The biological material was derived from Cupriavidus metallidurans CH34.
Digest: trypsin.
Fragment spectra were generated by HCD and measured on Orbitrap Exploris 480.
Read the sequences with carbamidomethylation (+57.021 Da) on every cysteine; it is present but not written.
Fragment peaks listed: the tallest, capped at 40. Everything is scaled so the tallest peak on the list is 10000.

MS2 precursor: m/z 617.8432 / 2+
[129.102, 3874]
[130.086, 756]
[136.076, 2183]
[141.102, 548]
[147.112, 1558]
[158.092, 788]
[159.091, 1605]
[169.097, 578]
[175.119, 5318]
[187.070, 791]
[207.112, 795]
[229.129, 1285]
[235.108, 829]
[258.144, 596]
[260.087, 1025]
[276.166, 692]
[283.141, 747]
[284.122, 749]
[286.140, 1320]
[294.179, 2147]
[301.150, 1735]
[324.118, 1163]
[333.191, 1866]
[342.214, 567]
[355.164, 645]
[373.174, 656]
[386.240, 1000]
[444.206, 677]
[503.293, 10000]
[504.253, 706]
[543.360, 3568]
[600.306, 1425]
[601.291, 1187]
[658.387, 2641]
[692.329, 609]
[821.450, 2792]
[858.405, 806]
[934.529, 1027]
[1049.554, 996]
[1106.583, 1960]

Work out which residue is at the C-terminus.
Arginine, i.e. R.

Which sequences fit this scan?
KGDIYN[Deamidated]AVVVR
Confidence: 99%

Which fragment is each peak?
Imm-Y = 136.076, y1-NH3+ = 158.092, b2-NH3+ = 169.097, y1+ = 175.119, N[Deamidated]A internal = 187.070, b3-H2O+ = 283.141, b3-NH3+ = 284.122, GDI internal = 286.140, b3+ = 301.150, y5+ = 543.360, y6+ = 658.387, b6+ = 692.329, y7+ = 821.450, y8+ = 934.529, y9+ = 1049.554, y10+ = 1106.583